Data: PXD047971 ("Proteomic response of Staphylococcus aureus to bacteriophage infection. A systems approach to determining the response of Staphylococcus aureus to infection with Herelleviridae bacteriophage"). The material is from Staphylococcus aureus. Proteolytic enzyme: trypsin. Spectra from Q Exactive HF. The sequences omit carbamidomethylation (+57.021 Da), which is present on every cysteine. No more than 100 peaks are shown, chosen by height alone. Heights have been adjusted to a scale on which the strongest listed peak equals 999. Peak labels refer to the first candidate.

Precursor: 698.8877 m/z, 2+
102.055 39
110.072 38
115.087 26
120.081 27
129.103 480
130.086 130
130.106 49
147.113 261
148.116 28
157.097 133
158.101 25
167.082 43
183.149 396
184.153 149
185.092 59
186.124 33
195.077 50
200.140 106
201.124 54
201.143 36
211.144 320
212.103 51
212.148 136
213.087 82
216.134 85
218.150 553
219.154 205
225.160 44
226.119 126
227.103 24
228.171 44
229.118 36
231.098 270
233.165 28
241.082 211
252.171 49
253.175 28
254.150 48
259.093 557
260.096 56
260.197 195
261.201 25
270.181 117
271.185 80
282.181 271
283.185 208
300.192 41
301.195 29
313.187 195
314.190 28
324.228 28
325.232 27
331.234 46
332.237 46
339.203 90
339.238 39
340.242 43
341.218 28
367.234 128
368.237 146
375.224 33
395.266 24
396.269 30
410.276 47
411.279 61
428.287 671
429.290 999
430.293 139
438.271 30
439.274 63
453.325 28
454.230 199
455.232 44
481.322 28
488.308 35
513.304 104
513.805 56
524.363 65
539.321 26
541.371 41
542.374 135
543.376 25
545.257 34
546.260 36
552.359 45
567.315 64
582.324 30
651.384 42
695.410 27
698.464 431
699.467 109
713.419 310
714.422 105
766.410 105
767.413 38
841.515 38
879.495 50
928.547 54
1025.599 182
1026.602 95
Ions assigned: 102.06 -> a1, 129.10 -> y1-H2O, 130.09 -> y1-NH3, 130.11 -> y1-H2O M+1, 147.11 -> y1, 148.12 -> y1 M+1, 231.10 -> a2, 241.08 -> b2-H2O, 259.09 -> b2, 260.10 -> b2 M+1, 260.20 -> y2, 261.20 -> y2 M+1, 313.19 -> internal PSK, 314.19 -> internal PSK M+1, 339.20 -> internal PQI, 375.22 -> y3, 454.23 -> internal PQID, 455.23 -> internal PQID M+1, 488.31 -> y4, 513.30 -> y9^2, 513.81 -> y9^2 M+1, 567.32 -> internal PQIDI, 651.38 -> internal PSKPQI, 695.41 -> y6-H2O, 713.42 -> y6, 714.42 -> y6 M+1, 841.52 -> y7, 928.55 -> y8, 1025.60 -> y9, 1026.60 -> y9 M+1
Proposed sequence: EEIPSKPQIDIK
Est. probability: 0.99
Chemical formula: C62H105N15O21
Monoisotopic mass: 1395.7609 Da
Precursor error: -0.1 ppm
Explained intensity: 35%
Cleavages seen: 9 of 11
Protein: Methionine--tRNA ligase (metG, P67578)
Protein positions: 545-556
Organism: Staphylococcus aureus
Measured neutral mass: 1395.761 Da
Residues the ladder does not order: P7-Q8